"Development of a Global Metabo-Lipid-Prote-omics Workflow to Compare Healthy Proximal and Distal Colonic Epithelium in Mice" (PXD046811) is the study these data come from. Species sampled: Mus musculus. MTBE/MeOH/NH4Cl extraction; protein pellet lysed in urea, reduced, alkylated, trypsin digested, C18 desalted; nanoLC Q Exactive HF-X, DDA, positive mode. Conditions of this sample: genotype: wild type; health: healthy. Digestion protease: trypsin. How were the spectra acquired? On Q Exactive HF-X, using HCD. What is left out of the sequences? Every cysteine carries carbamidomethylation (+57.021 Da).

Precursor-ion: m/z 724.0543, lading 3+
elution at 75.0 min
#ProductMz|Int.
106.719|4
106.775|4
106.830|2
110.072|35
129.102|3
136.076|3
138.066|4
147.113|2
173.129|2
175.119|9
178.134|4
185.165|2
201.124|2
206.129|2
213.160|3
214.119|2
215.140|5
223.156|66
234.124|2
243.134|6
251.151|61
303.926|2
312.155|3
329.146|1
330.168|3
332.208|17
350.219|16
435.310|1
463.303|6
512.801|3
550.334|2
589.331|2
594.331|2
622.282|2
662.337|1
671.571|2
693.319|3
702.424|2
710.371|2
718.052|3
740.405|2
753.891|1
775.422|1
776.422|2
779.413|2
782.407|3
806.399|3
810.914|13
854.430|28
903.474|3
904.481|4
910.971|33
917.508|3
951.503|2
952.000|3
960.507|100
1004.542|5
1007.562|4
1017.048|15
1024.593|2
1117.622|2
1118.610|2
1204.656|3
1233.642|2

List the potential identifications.
HIVLSGGSTMYPGLPSRLER
P(correct): 99%
Other candidates: nothing close

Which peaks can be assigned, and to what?
110.072	immonium H
136.076	immonium Y
173.129	internal LS-CO
175.119	y1+
185.165	internal IV-CO
201.124	internal LS
213.160	internal IV
223.156	a2+
251.151	b2+
332.208	b3-H2O+
350.219	b3+
435.310	a4+
463.303	b4+
512.801	y9++
550.334	b5+
594.331	y10++
710.371	y12++
718.052	precursor-H2O+++
740.405	y6-NH3+
753.891	y13++
782.407	y14++
810.914	y15++
854.430	y16++
910.971	y17++
951.503	y18-H2O++
952.000	y18-NH3++
960.507	y18++
1007.562	y9-NH3+
1017.048	y19++
1024.593	y9+
Likely co-fragmented peptide: IESLSSQLSNLQK/2 at m/z 723.90, with y1+ 147.113, b2+ 243.134, b3+ 330.168, y5+ 589.331, y8+ 917.508, y9+ 1004.542, y10+ 1117.622, y11+ 1204.656